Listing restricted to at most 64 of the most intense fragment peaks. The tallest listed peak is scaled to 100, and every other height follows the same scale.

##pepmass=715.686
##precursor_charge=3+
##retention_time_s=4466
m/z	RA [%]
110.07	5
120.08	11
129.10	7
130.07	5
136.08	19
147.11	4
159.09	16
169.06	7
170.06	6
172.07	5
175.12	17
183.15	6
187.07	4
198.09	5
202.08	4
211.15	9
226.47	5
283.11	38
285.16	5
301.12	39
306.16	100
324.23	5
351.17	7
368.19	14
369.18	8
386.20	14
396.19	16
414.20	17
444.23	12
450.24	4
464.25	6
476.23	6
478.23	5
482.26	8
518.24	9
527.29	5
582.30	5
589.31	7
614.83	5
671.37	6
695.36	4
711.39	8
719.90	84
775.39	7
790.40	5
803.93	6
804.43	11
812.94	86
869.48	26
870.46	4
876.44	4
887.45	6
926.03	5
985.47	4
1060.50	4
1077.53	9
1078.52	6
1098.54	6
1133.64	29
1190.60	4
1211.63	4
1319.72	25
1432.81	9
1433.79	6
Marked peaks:
136.08: imm. Y
159.09: imm. W
175.12: y(1)+
198.09: b(3)-H2O+
450.24: a(5)+
476.23: y(3)+
478.23: b(5)+
589.31: y(4)+
775.39: y(5)+
876.44: y(6)+
1060.50: y(8)-NH3+
1077.53: y(8)+
1190.60: y(9)+
Best match: GSAYVISNYISNTWLWDR
ID confidence: 90%
Formula: C99H141N25O29
Monoisotopic mass: 2144.0327 Da
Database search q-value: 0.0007

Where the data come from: The protein sample was treated with trypsin for digestion. Note that fragmentation was by HCD.